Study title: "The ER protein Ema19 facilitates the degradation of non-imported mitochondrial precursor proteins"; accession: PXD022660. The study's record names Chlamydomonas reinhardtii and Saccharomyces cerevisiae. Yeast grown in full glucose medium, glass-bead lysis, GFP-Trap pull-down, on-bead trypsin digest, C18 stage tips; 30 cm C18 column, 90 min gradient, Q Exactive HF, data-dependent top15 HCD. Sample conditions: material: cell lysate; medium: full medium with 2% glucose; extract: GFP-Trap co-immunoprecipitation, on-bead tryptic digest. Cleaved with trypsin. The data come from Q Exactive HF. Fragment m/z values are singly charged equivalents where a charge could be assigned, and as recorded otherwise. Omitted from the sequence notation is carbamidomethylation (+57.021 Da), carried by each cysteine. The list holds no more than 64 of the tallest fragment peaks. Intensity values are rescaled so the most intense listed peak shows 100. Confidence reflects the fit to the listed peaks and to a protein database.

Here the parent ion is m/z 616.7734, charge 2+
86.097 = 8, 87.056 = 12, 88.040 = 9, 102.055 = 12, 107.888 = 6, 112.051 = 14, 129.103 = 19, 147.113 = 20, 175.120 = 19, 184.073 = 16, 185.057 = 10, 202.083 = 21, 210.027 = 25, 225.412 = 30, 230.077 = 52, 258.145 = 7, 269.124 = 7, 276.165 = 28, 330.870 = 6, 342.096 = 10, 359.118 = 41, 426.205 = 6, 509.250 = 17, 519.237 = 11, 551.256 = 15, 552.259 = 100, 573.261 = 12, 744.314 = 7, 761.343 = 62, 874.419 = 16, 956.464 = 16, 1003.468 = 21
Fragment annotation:
y1 +K: 147.113
y4 +NEE: 519.237
y6 +NQ: 761.343
y7 +I: 874.419
y8 +E: 1003.468
b2 +ND: 230.077
b3 +E: 359.118
y1-H2O: 129.103
y2-H2O: 258.145
y6-NH3: 744.314
b3-NH3: 342.096
a1: 87.056
a2: 202.083
Imm-L/I: 86.097
Imm-D: 88.040
Imm-E: 102.055
Sequences that fit:
  NDEINQNEEK: secure, 99%
Mods: none; Molecular formula: C48H77N15O23; Calculated mass: 1231.5317 Da; Precursor error: +0.5 ppm; Explained intensity: 50%; Bond coverage: 5 of 9; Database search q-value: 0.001; Protein's organism: Saccharomyces cerevisiae; Residues whose order the peaks leave open: N1-D2, N5-Q6, N7-E9